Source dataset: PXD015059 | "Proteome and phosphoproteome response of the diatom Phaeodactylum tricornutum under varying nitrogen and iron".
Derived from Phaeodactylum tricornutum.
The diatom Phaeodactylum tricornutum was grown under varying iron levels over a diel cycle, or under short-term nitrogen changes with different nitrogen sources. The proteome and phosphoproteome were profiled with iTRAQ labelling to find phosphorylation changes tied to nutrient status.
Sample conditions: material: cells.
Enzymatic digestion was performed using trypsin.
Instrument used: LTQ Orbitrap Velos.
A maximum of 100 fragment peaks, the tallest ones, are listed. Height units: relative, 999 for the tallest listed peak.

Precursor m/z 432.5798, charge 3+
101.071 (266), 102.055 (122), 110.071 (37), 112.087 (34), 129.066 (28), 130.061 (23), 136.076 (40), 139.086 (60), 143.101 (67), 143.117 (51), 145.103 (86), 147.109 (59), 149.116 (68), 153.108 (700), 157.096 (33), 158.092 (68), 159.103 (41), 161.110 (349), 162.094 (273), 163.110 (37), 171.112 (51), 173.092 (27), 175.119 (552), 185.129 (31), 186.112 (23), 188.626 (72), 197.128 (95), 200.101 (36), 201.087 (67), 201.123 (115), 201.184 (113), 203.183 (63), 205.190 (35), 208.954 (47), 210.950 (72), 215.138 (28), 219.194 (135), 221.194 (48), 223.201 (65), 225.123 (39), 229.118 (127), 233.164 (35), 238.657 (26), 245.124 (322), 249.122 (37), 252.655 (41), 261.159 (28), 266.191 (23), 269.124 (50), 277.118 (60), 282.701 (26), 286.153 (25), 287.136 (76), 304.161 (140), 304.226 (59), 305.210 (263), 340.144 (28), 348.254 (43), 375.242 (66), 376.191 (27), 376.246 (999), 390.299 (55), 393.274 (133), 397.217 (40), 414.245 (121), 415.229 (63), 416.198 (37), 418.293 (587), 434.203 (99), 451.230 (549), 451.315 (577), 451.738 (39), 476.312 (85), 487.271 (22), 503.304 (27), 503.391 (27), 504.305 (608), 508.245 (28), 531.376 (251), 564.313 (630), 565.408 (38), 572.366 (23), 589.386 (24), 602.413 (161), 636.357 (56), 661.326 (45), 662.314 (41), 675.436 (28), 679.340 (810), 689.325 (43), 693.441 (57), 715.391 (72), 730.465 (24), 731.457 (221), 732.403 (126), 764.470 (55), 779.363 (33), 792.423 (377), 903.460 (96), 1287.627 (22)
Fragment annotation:
175.12: y1
304.16: y2
451.23: y3
564.31: y4
679.34: y5
792.42: y6
376.25: b1
504.31: b2
158.09: y1-NH3
286.15: y2-H2O
287.14: y2-NH3
434.20: y3-NH3
661.33: y5-H2O
662.31: y5-NH3
903.46: y7-NH3
451.74: y7-H2O++
715.39: b4-NH3
348.25: a1
476.31: a2
201.12: internal-LD-CO
229.12: internal-LD
233.16: internal-LF-CO
249.12: internal-FE-CO
261.16: internal-LF
277.12: internal-FE
101.07: imm Q
102.06: imm E
112.09: imm R-NH3
305.21: intact tag
Candidate: [iTRAQ8plex]-AQLDLFER [firm]
Modified residues: an iTRAQ 8-plex tag on the N-terminus
Precursor mass error: -1.0 ppm
Share of listed intensity explained: 50%
Backbone bonds with an ion: 7 of 7
Species: Phaeodactylum tricornutum
Precursor neutral mass: 1294.718 Da
Residues whose order the peaks leave open: none